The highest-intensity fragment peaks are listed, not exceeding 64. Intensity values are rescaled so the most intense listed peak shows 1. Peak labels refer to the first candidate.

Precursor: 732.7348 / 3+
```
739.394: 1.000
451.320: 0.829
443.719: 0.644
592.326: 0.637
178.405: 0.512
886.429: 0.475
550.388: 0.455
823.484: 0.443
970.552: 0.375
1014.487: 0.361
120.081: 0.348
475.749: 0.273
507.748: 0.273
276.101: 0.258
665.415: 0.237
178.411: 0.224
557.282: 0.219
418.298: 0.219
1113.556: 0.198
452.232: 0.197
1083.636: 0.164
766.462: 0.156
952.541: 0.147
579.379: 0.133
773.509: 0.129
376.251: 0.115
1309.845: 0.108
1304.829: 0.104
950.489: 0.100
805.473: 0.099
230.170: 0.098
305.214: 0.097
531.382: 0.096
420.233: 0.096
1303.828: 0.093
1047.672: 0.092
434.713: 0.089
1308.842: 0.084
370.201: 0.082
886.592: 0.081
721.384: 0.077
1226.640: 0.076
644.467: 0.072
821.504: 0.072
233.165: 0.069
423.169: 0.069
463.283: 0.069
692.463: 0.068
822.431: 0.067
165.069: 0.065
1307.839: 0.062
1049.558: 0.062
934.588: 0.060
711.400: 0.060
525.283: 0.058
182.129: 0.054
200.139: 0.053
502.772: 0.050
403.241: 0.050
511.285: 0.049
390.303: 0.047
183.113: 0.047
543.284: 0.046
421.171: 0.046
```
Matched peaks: {"120.08": "imm F", "276.10": "int(M(ox)Q)", "305.21": "intact tag", "376.25": "b1", "403.24": "y5-H2O^2", "421.17": "int(FGTD)", "423.17": "int(FM(ox)Q)", "451.32": "y1", "463.28": "b2", "550.39": "y2", "592.33": "b3", "665.42": "y3", "711.40": "a4", "721.38": "b4-H2O", "739.39": "b4", "766.46": "y4", "805.47": "y5-H2O", "822.43": "b5-CH4SO", "823.48": "y5", "886.43": "b5", "950.49": "b6-CH4SO", "952.54": "y6-H2O", "970.55": "y6", "1014.49": "b6", "1049.56": "b7-CH4SO", "1083.64": "y7", "1113.56": "b7", "1226.64": "b8"}
Best candidate: (tmtpro)-ASEFM(ox)QVIFGTDVK(tmtpro) [99%]
Elemental formula: C87[13C]14H160N18[15N]4O29S | Precursor error: +1.5 ppm | Explained intensity: 60% | Bonds covered: 13 of 13 | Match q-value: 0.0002 | From protein: Melanoma-associated antigen 9 (MAGEA9, P43362) | Position in protein: 153-166 | Taxon: Homo sapiens | Measured neutral mass: 2195.183 Da | Order not fixed by the main ion series: none

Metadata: Species sampled: Homo sapiens. The study tests whether degrading MDM2 (KTX-049, KT-253) activates p53 more potently than inhibiting it (DS-3032) in Merkel cell carcinoma. In this dataset, virus-positive MCC cell lines MKL-1 and WaGa were treated in triplicate with DMSO, KTX-049 or DS-3032 for 1 or 24 h. Their proteomes were profiled by TMT multiplexing, with each run being one fraction of a cell-line plex. The enzyme used for digestion was trypsin. Spectra were recorded on Orbitrap Fusion Lumos using HCD fragmentation.